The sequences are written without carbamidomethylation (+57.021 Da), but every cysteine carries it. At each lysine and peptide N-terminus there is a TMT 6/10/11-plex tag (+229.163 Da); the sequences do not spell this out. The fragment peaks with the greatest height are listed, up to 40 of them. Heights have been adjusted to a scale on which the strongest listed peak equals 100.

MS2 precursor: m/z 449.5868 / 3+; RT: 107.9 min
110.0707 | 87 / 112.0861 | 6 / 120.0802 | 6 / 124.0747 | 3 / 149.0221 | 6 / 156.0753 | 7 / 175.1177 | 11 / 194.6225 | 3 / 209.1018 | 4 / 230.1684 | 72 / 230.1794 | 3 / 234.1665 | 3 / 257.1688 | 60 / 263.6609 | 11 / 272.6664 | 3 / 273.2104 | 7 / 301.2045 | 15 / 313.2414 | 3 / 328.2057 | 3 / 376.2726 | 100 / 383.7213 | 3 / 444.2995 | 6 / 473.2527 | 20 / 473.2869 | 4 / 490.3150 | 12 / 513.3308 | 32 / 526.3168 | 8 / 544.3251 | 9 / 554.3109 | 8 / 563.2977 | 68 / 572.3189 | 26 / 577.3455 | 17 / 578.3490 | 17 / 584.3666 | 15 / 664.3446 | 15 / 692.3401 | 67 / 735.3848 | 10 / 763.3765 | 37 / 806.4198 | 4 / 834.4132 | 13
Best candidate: AFDEAAHK
Posterior probability: 0.99
Formula: C55[13C]8H97N13[15N]2O17
Error: -0.8 ppm
Bonds covered: 6 of 7
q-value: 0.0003
Observed mass: 1345.739 Da
Order not fixed by the main ion series: F2-D3
Assignments: {"H immonium": 110.07, "F immonium": 120.08, "AH internal": 209.10, "whole tag": 230.17, "y2++": 257.17, "a1": 273.21, "b1": 301.20, "y4++": 328.21, "y1": 376.27, "y5-H2O++": 383.72, "y2": 513.33, "b3": 563.30, "y3": 584.37, "a4": 664.34, "b4": 692.34, "a5": 735.38, "b5": 763.38, "a6": 806.42, "b6": 834.41}

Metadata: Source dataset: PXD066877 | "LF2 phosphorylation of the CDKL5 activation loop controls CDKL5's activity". Organism of origin: Chlamydomonas reinhardtii. Experimental condition: method: TMT 6-plex, Q Exactive Plus. The proteins underwent trypsin digestion. The experiment used HCD for fragmentation.